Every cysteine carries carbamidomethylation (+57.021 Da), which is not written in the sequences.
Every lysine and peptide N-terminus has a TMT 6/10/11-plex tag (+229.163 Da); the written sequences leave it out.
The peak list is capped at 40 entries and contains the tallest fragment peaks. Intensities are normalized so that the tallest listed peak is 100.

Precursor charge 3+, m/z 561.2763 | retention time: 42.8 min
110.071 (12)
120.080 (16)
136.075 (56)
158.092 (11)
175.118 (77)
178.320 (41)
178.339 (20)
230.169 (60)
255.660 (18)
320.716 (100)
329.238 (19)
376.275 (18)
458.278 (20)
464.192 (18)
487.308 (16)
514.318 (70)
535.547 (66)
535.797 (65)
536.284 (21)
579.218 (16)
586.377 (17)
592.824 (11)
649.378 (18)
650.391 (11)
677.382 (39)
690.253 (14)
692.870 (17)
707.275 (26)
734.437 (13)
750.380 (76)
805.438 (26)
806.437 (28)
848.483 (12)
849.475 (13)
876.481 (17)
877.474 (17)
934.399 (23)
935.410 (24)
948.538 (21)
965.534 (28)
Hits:
#1 LGNYAGAVQDCER: 0.99
Monoisotopic mass: 1680.8093 Da; Share of listed intensity explained: 41%; Backbone bonds with an ion: 9 of 12; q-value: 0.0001; Precursor neutral mass: 1680.807 Da; Order taken from the database: L1-N3, C11-E12
Assigned peaks:
y(1) +R	175.118
y(3) +CE	464.192
y(4) +D	579.218
y(5) +Q	707.275
y(8) +GAV	934.399
b(3) +LGN	514.318
b(4) +Y	677.382
b(6) +AG	805.438
b(7) +A	876.481
y(1)-NH3	158.092
y(5)-NH3	690.253
a(7)	848.483
imm. Y	136.075
tag ion	230.169
y(8) M+1	935.410

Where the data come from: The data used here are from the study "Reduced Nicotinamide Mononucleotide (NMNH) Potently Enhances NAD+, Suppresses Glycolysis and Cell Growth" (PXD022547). The analysed material came from Homo sapiens. The study tests whether reduced nicotinamide mononucleotide (NMNH) raises NAD+ and NADH more strongly than NMN and how it affects glycolysis, the TCA cycle and cell growth. Proteomics of human cultured cells treated with NMNH or control used TMT sixplex labelling, so each run holds a mix of conditions, apparently split into HPLC fractions. Sample conditions: material: cultured cells. Protein digestion was performed with trypsin. These are HCD spectra acquired on Orbitrap Fusion Lumos.